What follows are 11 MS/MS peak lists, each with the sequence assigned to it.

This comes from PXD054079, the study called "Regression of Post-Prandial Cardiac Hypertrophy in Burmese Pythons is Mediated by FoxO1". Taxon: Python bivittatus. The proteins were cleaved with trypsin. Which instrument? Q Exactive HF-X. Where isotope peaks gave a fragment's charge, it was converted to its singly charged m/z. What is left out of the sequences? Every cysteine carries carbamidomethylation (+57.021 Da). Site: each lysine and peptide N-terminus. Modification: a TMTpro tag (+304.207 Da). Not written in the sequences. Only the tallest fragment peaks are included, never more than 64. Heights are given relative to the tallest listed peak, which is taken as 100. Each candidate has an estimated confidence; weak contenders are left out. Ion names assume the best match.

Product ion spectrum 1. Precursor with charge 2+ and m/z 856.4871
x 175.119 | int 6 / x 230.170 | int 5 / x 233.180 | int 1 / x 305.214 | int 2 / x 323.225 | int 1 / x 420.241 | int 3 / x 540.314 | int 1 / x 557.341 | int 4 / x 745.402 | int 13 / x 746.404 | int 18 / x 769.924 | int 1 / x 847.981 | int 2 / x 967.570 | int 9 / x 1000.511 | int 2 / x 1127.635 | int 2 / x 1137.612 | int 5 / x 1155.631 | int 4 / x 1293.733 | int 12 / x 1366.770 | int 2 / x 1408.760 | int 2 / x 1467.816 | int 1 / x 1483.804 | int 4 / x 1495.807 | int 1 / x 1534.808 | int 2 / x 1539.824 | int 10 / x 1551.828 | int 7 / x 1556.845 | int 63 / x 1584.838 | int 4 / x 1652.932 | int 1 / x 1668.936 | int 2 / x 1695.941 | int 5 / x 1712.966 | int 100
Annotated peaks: 745.402: y7, 967.570: b3, 175.119: y1, 1137.612: b5-H2O, 1155.631: b5, 557.341: y5, 420.241: b1, 847.981: p-NH3^2, 305.214: intact tag, 1127.635: a5, 540.314: y5-NH3
Interpretation: DKDGMPLTAR (90%)
Mods: only the fixed ones | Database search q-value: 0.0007 | Residues whose order the peaks leave open: K2-D3, G4-M5, P6-A9

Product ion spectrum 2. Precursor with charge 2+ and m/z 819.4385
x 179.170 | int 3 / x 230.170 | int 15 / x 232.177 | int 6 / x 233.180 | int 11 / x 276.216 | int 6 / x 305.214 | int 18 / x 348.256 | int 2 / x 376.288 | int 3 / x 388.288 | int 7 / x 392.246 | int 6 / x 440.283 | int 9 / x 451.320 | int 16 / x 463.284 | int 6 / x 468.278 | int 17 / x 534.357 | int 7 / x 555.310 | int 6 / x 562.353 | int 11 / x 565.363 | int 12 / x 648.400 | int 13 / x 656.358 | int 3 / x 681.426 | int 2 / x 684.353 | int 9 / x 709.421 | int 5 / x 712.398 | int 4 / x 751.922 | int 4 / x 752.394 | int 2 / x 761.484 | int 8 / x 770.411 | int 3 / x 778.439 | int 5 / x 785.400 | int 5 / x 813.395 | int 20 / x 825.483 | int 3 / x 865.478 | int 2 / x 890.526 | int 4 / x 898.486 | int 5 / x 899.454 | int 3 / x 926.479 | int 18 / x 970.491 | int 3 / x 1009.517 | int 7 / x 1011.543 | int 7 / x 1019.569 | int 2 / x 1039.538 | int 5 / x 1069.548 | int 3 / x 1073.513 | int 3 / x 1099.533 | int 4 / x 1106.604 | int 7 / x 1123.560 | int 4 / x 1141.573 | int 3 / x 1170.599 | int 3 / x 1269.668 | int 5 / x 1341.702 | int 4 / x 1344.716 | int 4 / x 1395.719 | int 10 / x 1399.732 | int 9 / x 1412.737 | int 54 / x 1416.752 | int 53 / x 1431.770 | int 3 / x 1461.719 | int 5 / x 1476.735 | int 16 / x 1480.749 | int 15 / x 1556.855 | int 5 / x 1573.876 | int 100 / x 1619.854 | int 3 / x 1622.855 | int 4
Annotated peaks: 813.395: b4, 305.214: intact tag, 926.479: b5, 468.278: b1, 451.320: y1, 648.400: y3-CH4SO, 565.363: y2, 440.283: a1, 684.353: b3, 761.484: y4-CH4SO, 1106.604: y7-CH4SO, 1009.517: b6-CH4SO, 555.310: b2, 785.400: a4, 898.486: a5, 890.526: y5-CH4SO, 1123.560: b7-CH4SO, 712.398: y3, 825.483: y4, 1073.513: b6, 656.358: a3, 1170.599: y7, 1019.569: y6-CH4SO
Interpretation: YSEELM[Oxidation]NK (99%)
Mods: oxidation on M6 | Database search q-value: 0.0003 | Residues whose order the peaks leave open: none

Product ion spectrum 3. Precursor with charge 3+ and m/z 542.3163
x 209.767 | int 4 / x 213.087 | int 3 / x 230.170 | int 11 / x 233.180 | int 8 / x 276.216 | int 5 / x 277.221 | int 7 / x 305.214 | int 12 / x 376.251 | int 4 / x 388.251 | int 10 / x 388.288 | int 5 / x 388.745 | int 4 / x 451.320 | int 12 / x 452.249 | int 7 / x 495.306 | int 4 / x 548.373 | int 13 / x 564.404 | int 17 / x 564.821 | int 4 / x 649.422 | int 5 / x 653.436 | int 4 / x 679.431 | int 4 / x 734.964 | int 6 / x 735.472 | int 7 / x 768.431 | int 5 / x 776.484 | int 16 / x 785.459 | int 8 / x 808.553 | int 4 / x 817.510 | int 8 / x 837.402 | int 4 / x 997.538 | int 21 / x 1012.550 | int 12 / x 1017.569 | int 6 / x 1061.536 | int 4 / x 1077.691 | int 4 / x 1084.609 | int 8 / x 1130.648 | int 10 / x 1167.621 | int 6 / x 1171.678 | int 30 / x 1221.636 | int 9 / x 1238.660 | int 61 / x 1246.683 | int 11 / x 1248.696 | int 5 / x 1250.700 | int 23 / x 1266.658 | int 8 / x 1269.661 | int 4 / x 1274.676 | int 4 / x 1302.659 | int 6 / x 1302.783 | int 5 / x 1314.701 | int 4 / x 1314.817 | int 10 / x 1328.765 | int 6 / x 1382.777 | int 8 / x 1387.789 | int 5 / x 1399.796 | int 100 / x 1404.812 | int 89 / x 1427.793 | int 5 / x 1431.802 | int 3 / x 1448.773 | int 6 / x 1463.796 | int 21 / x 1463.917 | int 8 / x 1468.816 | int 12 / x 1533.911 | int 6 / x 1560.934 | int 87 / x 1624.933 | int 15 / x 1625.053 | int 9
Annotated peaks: 997.538: b7-CH4SO, 564.404: y2, 776.484: y4, 1624.933: p, 451.320: y1, 305.214: intact tag, 785.459: b5-CH4SO, 452.249: b1, 388.745: y4^2, 679.431: y3, 1061.536: b7, 495.306: y6^2
Interpretation: M[Oxidation]PSGRPDLK (90%)
Mods: oxidation on M1 | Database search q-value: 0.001 | Residues whose order the peaks leave open: P2-S3, G4-R5

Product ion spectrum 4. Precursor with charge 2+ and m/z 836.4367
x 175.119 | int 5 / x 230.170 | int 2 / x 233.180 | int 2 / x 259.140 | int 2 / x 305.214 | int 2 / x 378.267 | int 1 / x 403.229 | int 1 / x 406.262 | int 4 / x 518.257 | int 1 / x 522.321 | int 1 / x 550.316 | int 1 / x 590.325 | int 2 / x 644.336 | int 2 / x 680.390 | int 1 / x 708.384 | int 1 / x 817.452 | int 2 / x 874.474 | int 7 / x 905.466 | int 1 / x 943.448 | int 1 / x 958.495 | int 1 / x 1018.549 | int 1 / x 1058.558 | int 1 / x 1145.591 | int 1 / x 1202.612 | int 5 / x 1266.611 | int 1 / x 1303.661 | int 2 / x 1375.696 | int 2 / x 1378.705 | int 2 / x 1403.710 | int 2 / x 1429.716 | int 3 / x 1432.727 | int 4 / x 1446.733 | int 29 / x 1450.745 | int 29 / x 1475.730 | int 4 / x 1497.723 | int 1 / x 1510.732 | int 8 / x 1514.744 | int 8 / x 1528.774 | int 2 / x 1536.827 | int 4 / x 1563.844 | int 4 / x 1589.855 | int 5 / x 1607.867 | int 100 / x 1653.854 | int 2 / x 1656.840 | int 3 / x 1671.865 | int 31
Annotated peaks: 1671.865: p, 175.119: y1, 1202.612: y13-CH4SO, 406.262: b1, 1378.705: b12-H2O, 259.140: y2-NH3, 590.325: y6, 305.214: intact tag, 817.452: y8, 905.466: b7-CH4SO, 1058.558: y11-CH4SO, 708.384: b5, 1266.611: y13, 550.316: b3, 522.321: a3, 1145.591: y12-CH4SO, 1018.549: b8-CH4SO, 378.267: a1, 680.390: a5
Interpretation: TGSGTM[Oxidation]NLGGSLTR (90%)
Mods: oxidation on M6 | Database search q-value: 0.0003 | Residues whose order the peaks leave open: G2-S3, G4-T5, N7-L8, G9-T13

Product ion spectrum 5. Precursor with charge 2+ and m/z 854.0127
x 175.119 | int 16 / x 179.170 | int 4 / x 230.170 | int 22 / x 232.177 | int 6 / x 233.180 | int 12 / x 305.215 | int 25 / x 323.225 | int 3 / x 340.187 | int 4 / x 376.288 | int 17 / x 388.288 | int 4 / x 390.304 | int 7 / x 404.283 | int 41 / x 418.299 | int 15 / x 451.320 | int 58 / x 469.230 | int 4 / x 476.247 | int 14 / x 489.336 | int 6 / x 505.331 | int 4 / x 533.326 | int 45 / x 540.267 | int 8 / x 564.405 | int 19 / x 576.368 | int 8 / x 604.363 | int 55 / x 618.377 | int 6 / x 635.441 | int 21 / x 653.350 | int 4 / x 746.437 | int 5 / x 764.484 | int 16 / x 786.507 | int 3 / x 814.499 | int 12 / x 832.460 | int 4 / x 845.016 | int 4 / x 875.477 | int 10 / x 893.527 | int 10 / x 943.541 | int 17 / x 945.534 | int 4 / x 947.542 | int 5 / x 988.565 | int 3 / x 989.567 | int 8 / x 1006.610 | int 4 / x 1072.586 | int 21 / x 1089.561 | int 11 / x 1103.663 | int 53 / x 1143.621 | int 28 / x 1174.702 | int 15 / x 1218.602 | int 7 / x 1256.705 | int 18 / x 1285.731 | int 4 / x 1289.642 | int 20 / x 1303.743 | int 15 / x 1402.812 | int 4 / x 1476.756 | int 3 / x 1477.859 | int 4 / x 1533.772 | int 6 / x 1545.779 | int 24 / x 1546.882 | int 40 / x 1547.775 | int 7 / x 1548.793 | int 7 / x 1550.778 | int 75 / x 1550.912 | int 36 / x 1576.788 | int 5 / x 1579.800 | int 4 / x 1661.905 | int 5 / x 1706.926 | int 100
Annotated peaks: 451.320: y1, 604.363: b3, 1103.663: y7, 533.326: b2, 404.283: b1, 1143.621: b8, 305.215: intact tag, 635.441: y3, 1072.586: b7, 564.405: y2, 1256.705: b9, 943.541: b6, 376.288: a1, 764.484: y4, 1303.743: y9, 1174.702: y8, 814.499: b5, 893.527: y5, 540.267: int(PLEEA), 576.368: a3, 340.187: int(PLE), 1006.610: y6, 505.331: a2, 469.230: int(PLEE), 1285.731: y9-H2O, 653.350: int(PLEEAI), 845.016: p-H2O^2, 786.507: a5
Interpretation: VEAPLEEAIK (99%)
Mods: only the fixed ones | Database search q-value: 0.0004 | Residues whose order the peaks leave open: none

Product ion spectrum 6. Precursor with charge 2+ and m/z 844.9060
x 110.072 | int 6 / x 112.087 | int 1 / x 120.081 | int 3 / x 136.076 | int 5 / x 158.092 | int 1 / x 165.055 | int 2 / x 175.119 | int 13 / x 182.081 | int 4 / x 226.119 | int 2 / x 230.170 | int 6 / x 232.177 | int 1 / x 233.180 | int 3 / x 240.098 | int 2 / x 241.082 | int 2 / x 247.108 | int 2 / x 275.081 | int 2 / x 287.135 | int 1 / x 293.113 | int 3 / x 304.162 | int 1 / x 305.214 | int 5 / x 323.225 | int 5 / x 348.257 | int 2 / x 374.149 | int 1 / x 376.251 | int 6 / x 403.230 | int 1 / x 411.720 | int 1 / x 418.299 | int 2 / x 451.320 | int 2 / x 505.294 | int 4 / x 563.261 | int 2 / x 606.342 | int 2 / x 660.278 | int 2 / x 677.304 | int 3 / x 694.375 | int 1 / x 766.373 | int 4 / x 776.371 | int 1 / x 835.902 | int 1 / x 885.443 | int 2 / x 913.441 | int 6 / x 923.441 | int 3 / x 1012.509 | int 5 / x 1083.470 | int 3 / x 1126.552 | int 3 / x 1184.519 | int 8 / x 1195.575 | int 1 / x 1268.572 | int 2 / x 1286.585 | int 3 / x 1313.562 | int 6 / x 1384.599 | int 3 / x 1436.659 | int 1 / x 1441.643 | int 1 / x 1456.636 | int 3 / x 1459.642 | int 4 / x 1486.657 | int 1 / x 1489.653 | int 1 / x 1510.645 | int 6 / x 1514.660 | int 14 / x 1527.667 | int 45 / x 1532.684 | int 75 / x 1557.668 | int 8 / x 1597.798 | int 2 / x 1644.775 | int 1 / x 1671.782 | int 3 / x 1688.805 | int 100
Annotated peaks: 1688.805: p, 175.119: y1, 1184.519: y9, 1313.562: y10, 376.251: b1, 913.441: b5, 1012.509: b6, 305.214: intact tag, 505.294: b2, 766.373: b4, 120.081: immonium F, 1083.470: y8, 1286.585: b8, 923.441: y7, 1126.552: b7, 677.304: y5, 348.257: a1, 660.278: y5-NH3, 606.342: b3, 563.261: y4, 885.443: a5, 1268.572: b8-H2O, 835.902: p-H2O^2, 776.371: y6, 403.230: y3, 158.092: y1-NH3, 112.087: immonium R-NH3, 287.135: y2-NH3, 304.162: y2, 374.149: int(VNC)
Interpretation: AETCFVNCVER (99%)
Mods: only the fixed ones | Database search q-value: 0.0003 | Residues whose order the peaks leave open: none

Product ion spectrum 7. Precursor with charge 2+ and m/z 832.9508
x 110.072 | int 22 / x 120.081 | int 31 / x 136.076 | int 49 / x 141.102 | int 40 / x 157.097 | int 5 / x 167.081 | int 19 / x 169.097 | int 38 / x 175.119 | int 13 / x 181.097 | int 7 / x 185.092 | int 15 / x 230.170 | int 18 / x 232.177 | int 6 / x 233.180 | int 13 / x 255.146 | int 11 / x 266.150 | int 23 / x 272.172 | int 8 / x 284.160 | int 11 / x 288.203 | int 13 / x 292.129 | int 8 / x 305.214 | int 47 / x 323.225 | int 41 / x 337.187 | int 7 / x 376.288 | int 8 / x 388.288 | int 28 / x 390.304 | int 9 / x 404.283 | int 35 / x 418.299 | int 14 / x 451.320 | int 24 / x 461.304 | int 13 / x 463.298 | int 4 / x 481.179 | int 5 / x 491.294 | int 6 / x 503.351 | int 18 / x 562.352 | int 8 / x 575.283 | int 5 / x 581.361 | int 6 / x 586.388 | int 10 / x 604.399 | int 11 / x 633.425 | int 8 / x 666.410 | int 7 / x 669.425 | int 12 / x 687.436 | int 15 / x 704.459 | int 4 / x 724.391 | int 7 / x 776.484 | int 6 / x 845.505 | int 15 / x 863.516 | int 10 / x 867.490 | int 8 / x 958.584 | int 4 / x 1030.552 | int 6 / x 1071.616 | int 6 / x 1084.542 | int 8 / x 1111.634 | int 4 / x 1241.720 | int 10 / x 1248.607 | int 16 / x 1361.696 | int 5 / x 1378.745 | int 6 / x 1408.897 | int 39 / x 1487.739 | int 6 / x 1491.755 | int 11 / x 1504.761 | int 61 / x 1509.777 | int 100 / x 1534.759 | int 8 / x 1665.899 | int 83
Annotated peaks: 136.076: immonium Y, 305.214: intact tag, 418.299: b1, 175.119: y1, 255.146: y2-NH3, 390.304: a1, 1084.542: y9, 867.490: b5, 272.172: y2, 1030.552: b6, 581.361: b2
Interpretation: LYTQGYISYPR (90%)
Mods: only the fixed ones | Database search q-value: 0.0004 | Residues whose order the peaks leave open: T3-G5, I7-Y9

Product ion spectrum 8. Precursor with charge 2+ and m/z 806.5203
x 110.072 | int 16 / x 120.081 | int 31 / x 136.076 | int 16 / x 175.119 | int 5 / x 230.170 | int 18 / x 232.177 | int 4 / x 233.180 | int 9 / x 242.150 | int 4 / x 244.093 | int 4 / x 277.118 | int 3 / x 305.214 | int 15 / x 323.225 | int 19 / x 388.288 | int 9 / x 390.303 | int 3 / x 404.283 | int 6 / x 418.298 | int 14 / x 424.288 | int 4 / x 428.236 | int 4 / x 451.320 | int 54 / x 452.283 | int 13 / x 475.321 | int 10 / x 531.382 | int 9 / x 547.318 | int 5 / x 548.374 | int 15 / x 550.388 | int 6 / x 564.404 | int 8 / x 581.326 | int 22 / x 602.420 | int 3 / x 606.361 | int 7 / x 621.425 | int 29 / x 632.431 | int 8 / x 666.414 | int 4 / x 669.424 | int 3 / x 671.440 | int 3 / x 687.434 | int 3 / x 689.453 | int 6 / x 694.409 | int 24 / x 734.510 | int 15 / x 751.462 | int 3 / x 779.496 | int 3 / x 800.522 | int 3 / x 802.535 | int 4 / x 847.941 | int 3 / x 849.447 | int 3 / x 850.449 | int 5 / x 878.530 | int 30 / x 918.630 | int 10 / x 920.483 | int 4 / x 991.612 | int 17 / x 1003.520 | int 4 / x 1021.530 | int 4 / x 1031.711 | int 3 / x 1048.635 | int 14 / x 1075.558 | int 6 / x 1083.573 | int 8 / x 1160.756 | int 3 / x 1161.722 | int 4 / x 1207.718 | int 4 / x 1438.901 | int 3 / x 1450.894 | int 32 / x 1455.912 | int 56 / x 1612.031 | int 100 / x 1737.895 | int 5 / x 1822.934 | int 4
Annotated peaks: 1612.031: p, 451.320: y1, 120.081: immonium F, 878.530: b5, 621.425: y3, 694.409: b3, 581.326: b2, 991.612: b6, 734.510: y4, 305.214: intact tag, 1048.635: b7, 452.283: b1, 918.630: y6, 564.404: y2, 424.288: a1, 1161.722: b8, 242.150: int(ALG), 666.414: a3, 1160.756: y8, 1031.711: y7
Interpretation: FELLALGLK (99%)
Mods: only the fixed ones | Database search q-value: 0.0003 | Residues whose order the peaks leave open: L4-A5

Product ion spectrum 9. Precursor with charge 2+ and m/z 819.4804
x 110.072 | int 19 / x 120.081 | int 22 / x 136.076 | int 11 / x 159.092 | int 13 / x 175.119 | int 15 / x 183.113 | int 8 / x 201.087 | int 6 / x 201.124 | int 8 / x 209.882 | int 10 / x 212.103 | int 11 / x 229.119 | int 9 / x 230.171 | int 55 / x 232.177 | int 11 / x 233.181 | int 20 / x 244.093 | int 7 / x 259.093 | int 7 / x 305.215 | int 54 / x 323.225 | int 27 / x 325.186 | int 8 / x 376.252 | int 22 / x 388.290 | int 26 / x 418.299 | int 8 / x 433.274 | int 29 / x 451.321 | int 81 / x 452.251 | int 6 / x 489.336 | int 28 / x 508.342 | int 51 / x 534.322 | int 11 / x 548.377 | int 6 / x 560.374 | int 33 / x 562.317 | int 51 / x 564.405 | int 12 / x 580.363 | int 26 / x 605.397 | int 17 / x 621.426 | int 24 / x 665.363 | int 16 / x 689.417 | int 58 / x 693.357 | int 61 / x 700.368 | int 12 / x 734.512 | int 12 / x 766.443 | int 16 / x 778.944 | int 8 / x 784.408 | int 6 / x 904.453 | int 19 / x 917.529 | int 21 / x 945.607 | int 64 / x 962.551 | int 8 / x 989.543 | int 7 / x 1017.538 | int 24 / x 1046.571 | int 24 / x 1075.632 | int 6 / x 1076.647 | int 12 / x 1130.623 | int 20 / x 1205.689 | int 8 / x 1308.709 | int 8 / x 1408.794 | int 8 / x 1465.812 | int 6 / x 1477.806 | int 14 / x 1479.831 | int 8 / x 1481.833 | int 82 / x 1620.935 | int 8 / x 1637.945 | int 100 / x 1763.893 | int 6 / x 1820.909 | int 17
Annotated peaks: 451.321: y1, 945.607: y6, 693.357: b3, 305.215: intact tag, 508.342: y2, 562.317: b2, 433.274: b1, 1017.538: b6, 621.426: y3, 1130.623: b7, 904.453: b5, 665.363: a3, 1076.647: y7, 734.512: y4, 534.322: a2, 325.186: int(PNL), 1205.689: y8, 989.543: a6
Interpretation: QEMPNLLGK (99%)
Mods: only the fixed ones | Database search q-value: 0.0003 | Residues whose order the peaks leave open: P4-N5

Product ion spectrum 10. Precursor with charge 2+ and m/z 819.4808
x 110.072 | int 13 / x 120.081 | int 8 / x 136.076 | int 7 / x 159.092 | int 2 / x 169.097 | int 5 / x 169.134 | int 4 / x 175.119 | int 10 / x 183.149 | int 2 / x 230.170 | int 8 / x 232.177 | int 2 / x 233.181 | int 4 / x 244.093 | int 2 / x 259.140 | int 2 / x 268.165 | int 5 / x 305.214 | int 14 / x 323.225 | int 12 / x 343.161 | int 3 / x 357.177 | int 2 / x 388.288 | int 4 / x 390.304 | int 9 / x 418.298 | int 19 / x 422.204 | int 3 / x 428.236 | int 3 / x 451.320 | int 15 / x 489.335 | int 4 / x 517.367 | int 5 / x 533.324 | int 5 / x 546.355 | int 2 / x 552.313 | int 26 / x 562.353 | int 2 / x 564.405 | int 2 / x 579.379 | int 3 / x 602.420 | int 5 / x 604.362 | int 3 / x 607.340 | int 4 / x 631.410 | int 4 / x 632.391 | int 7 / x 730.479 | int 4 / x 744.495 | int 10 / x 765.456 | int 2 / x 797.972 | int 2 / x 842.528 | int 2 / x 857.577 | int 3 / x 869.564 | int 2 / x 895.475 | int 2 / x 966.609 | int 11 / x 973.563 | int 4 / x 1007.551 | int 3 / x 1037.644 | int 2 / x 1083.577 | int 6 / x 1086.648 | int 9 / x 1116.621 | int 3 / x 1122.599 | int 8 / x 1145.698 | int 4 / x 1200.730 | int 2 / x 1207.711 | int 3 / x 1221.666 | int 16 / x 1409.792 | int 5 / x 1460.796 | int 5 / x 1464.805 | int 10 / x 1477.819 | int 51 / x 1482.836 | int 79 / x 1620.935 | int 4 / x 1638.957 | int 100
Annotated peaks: 552.313: y4, 418.298: b1, 305.214: intact tag, 175.119: y1, 744.495: b4, 390.304: a1, 1086.648: b7, 136.076: immonium Y, 517.367: b2, 631.410: b3, 1007.551: y8, 857.577: b5, 422.204: y3-NH3, 259.140: y2-NH3
Interpretation: IVNLLNDLYTR (99%)
Mods: only the fixed ones | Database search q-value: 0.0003 | Residues whose order the peaks leave open: N6-D7, L8-T10

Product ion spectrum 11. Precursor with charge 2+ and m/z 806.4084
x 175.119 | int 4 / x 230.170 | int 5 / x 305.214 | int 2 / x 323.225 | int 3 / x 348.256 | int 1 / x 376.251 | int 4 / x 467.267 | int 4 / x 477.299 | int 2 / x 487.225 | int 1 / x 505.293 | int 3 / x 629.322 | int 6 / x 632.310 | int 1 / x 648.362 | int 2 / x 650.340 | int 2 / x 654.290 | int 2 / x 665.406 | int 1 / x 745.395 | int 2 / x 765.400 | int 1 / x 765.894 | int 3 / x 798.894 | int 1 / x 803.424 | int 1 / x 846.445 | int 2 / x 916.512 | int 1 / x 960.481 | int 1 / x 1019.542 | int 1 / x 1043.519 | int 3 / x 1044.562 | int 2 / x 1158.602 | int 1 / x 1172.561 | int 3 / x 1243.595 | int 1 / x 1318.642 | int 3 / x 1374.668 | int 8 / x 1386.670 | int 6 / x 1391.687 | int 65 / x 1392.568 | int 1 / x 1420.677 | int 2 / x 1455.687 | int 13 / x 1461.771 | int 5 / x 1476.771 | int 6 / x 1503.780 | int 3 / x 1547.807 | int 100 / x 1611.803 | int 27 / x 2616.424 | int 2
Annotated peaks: 1611.803: p, 175.119: y1, 376.251: b1, 505.293: b2, 1043.519: y9-CH4SO, 1172.561: y10-CH4SO, 745.395: y6, 305.214: intact tag, 1420.677: b10-NH3, 846.445: y7, 477.299: a2, 1044.562: b7-CH4SO, 632.310: y5, 960.481: y8, 348.256: a1, 803.424: b5-CH4SO, 1158.602: b8-CH4SO, 487.225: y4-NH3
Interpretation: AEM[Oxidation]NTIQNTNR (90%)
Mods: oxidation on M3 | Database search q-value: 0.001 | Residues whose order the peaks leave open: Q7-N10